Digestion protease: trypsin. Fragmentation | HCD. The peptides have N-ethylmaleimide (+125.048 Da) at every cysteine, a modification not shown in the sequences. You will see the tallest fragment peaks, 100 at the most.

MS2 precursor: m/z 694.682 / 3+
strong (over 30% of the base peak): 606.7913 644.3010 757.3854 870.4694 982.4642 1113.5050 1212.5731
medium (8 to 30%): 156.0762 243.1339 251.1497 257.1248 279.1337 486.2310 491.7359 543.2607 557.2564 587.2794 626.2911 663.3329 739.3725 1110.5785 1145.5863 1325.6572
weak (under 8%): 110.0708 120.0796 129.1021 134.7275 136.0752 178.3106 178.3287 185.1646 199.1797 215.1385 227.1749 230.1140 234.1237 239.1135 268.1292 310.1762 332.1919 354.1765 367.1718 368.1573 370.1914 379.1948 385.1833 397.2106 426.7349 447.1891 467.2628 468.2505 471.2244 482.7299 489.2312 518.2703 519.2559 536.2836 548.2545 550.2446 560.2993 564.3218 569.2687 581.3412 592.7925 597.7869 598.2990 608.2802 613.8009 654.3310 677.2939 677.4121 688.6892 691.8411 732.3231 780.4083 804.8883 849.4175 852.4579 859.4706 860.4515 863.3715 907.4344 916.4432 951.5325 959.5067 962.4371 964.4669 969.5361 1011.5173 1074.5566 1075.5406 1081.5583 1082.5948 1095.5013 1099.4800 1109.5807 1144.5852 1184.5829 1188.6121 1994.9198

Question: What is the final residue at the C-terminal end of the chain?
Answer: H, that is, histidine.

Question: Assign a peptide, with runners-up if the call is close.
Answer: LHPSTPFSDMVILGTTQTH (0.99)

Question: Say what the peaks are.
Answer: 156.0762 y1 | 257.1248 y2 | 385.1833 y3 | 486.2310 y4 | 587.2794 y5 | 644.3010 y6 | 757.3854 y7 | 379.1948 y7^2 | 870.4694 y8 | 969.5361 y9 | 916.4432 y17^2 | 251.1497 b2 | 536.2836 b5 | 780.4083 b7 | 982.4642 b9 | 491.7359 b9^2 | 1113.5050 b10 | 557.2564 b10^2 | 1212.5731 b11 | 606.7913 b11^2 | 1325.6572 b12 | 663.3329 b12^2 | 239.1135 y2-H2O | 367.1718 y3-H2O | 368.1573 y3-NH3 | 569.2687 y5-H2O | 626.2911 y6-H2O | 739.3725 y7-H2O | 370.1914 y7-H2O^2 | 852.4579 y8-H2O | 426.7349 y8-H2O^2 | 951.5325 y9-H2O | 518.2703 b5-H2O | 482.7299 b9-H2O^2 | 1095.5013 b10-H2O | 548.2545 b10-H2O^2 | 597.7869 b11-H2O^2 | 654.3310 b12-H2O^2 | 1184.5829 a11 | 199.1797 int(IL-CO) | 227.1749 int(IL) | 230.1140 int(TQ) | 447.1891 int(PFSD) | 677.2939 int(PFSDMV) | 110.0708 imm. H | 120.0796 imm. F

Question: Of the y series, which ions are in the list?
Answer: y1, y2, y3, y4, y5, y6, y7, y8, y9 and y17.